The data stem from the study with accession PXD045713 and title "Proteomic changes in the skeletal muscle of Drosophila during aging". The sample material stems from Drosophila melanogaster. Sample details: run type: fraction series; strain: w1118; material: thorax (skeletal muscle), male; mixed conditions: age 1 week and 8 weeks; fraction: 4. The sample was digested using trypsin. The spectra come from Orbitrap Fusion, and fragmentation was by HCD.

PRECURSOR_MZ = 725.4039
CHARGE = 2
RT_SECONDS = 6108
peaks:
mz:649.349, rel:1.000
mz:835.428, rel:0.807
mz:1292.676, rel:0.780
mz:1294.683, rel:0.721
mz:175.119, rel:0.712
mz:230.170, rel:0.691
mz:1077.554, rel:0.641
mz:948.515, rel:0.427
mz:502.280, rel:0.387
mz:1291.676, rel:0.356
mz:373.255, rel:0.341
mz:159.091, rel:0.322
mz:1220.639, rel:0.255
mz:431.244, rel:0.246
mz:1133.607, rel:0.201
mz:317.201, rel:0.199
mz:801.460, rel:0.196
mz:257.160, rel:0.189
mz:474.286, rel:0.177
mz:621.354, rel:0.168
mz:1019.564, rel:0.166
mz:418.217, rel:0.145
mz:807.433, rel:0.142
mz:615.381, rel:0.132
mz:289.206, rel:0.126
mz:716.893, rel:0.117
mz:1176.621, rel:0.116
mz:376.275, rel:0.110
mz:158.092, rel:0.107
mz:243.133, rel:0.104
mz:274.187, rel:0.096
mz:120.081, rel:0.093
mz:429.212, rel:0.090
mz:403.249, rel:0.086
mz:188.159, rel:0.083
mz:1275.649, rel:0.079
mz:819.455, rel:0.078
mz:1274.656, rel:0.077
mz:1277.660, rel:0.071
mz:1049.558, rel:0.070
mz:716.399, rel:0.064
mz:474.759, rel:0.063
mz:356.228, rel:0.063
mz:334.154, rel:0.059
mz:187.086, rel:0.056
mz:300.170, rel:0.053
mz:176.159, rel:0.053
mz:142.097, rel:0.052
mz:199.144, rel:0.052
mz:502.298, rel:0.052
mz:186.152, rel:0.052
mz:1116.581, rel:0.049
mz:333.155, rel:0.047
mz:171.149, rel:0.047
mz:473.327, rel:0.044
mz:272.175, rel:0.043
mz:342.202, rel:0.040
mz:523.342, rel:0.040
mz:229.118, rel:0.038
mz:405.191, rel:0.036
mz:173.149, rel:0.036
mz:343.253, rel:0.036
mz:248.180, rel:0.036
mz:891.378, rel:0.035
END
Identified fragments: y1 = 175.119; y2 = 274.187; y3 = 373.255; y4 = 502.298; y5 = 615.381; y6 = 801.460; y8 = 1019.564; y9 = 1133.607; b1 = 317.201; b2 = 431.244; b3 = 502.280; b4 = 649.349; b5 = 835.428; b6 = 948.515; b7 = 1077.554; b8 = 1176.621; y1-17 = 158.092; y2-17 = 257.160; y3-17 = 356.228; y9-17 = 1116.581; a1 = 289.206; a2 = 403.249; a3 = 474.286; a4 = 621.354; a5 = 807.433; a7 = 1049.558; prec-18^2+ = 716.399; prec-17^2+ = 716.893; int VV-28 = 171.149; int VV = 199.144; int EV = 229.118; int LE = 243.133; int WL-28 = 272.175; int WL = 300.170; int NAF = 333.155; int FW = 334.154; int LEV = 342.202; int AFW = 405.191; int WLE = 429.212; imm. F = 120.081; imm. W = 159.091; cleaved tag = 230.170
Suggested sequence: [+229.1629]-SNAFWLEVVR 99%
Molecular formula: C65[13C]4H105N16[15N]O17 | Precursor mass error: -3.2 ppm | Share of listed intensity explained: 73% | Protein match: LD37516p (Dmel\CG11771, Q9VC06)